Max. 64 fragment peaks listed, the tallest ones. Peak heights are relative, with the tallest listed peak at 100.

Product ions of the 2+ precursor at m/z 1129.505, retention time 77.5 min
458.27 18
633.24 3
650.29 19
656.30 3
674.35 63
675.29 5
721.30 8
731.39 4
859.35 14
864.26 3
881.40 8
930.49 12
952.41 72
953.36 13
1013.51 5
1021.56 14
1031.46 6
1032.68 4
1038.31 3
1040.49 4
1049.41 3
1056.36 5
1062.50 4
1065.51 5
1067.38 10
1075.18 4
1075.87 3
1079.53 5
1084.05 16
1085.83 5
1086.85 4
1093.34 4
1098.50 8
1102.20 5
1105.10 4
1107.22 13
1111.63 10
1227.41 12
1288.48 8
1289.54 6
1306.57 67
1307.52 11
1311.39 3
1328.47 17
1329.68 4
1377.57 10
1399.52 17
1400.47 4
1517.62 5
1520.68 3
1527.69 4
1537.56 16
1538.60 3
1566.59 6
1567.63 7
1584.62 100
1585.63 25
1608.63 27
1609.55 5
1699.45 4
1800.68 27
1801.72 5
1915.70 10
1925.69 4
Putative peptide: (+229.16)-LDTDGQATC(+57.02)DAC(+57.02)APGYTGR, firm, 99%
Mods: a TMT 6/10/11-plex tag on the N-terminus, carbamidomethylation on C9 and carbamidomethylation on C12
Monoisotopic mass: 2256.9942 Da
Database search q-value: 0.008
From protein: Basement membrane-specific heparan sulfate proteoglycan core protein (Hspg2, Q05793)
Residues: 831-849
Taxon: Mus musculus
Order not shown by the fragments: T3-D4, P14-Y16, T17-R19
Assigned peaks:
458.27  b2
633.24  y6-NH3
650.29  y6
656.30  b4-H2O
674.35  b4
675.29  b4 iso1
721.30  y7
731.39  b5
859.35  b6
864.26  y8-NH3
881.40  y8
930.49  b7
952.41  y9
953.36  y9 iso1
1013.51  b8-H2O
1031.46  b8
1049.41  y10-H2O
1067.38  y10
1227.41  y11
1288.48  b10-H2O
1306.57  b10
1307.52  b10 iso1
1311.39  y12-NH3
1328.47  y12
1377.57  b11
1399.52  y13
1400.47  y13 iso1
1520.68  b12-NH3
1527.69  y14
1537.56  b12
1538.60  b12 iso1
1566.59  y15-H2O
1567.63  y15-NH3
1584.62  y15
1585.63  y15 iso1
1608.63  b13
1609.55  b13 iso1
1800.68  y17
1801.72  y17 iso1
1915.70  y18
1925.69  b16

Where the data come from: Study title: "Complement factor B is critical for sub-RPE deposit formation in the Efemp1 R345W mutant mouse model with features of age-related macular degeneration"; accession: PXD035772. The sample originates from Mus musculus. The digestion used trypsin. Peptides were fragmented with CID and the spectra were recorded on Orbitrap Fusion Lumos. Fragment tolerance: 0.5 m/z.